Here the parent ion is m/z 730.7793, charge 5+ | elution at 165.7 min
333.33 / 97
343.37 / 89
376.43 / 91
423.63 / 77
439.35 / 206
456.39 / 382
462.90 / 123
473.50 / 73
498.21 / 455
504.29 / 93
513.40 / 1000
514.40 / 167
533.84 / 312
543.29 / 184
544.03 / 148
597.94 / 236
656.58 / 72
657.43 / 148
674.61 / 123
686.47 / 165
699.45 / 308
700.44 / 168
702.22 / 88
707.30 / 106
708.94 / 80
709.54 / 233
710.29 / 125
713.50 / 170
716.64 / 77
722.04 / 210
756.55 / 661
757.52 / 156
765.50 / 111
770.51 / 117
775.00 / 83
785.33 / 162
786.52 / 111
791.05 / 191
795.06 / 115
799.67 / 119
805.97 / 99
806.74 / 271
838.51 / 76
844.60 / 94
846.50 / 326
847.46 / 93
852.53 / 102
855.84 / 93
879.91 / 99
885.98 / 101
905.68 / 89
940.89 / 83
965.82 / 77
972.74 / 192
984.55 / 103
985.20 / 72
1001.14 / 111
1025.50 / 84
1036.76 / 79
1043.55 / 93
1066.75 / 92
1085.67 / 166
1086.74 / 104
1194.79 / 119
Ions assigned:
343.37  b1
439.35  y4-NH3
456.39  y4
513.40  y5
514.40  y5 13C
533.84  b9²⁺
657.43  b4
699.45  y6
700.44  y6 13C
756.55  b5
757.52  b5 13C
846.50  y7
847.46  y7 13C
885.98  y17²⁺
940.89  b17²⁺
1066.75  b9
1085.67  y10
1086.74  y10 13C
1194.79  b10
First choice: (tmt)-LPGC(cam)VPAAAQPGSYPALSAQAAQEPAAFWGPLAR
Match confidence: probable
Could also be: none close
PTMs: a TMT 6/10/11-plex tag on the N-terminus and carbamidomethylation on C4
Formula: C163[13C]4H254N43[15N]O46S
Calculated mass: 3648.8714 Da
Mass error: -3.1 ppm
Matched intensity: 45%
Bond coverage: 11 of 33
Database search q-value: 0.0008
Protein match: Acetyl-coenzyme A synthetase 2-like, mitochondrial (Acss1, Q99NB1)
Protein's organism: Mus musculus
Observed mass: 3648.860 Da

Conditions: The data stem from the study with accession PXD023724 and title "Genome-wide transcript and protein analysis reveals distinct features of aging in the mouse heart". The material is from Mus musculus. Recorded for this sample: strain: Diversity Outbred; material: heart; mixed in run: 10 mice of ages 6, 12 and 18 months, both sexes. The digestion used trypsin. Mass spectrometer Orbitrap Fusion, fragmentation CID. Fragment masses are of low resolution, good to about 0.5 m/z.